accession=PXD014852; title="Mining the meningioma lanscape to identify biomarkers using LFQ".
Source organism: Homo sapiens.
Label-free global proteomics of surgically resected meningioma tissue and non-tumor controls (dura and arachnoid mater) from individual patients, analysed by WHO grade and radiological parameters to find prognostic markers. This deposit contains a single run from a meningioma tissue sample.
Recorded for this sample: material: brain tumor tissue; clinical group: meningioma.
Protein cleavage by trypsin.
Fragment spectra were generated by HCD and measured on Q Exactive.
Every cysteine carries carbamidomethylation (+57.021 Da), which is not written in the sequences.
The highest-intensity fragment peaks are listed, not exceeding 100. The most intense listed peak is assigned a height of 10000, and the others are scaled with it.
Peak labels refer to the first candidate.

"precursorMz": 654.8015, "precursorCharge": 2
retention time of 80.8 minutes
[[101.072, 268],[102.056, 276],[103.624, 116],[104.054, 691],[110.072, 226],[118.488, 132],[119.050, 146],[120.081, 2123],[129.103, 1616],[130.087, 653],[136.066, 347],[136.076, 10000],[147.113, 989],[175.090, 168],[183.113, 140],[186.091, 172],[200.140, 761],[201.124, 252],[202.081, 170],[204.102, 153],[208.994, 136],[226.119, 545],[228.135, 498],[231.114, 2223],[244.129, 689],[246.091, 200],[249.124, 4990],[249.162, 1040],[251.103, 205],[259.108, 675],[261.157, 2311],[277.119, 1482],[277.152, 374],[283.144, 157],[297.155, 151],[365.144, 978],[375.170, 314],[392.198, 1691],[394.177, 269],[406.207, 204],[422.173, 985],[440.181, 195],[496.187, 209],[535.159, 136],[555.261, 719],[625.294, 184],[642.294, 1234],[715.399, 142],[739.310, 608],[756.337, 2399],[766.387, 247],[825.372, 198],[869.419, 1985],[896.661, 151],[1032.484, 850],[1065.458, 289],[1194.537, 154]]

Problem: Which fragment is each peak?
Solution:
136.076: Y immonium
249.124: a2
756.337: y6
261.157: y2
120.081: F immonium
869.419: y7
392.198: y3
129.103: y1-H2O
277.119: b2
642.294: y5
147.113: y1
422.173: b3-H2O
365.144: internal NSY
1032.484: y8
200.140: internal LN-CO
555.261: y4
104.054: M immonium
244.129: y2-NH3
259.108: b2-H2O
130.087: y1-NH3
739.310: y6-NH3
228.135: internal LN
375.170: y3-NH3
102.056: a1
496.187: internal NSYM
251.103: internal SY
246.091: internal MN
440.181: b3
202.081: internal NS

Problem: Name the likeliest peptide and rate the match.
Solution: EFYLNSYMNK (near certain, 99%)

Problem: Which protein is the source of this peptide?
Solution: Collagen alpha-3(VI) chain (COL6A3, P12111), residues 1079 to 1088.

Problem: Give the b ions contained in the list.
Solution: b2 and b3.

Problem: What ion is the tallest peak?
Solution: m/z 136.076 is Y immonium: the immonium ion of tyrosine.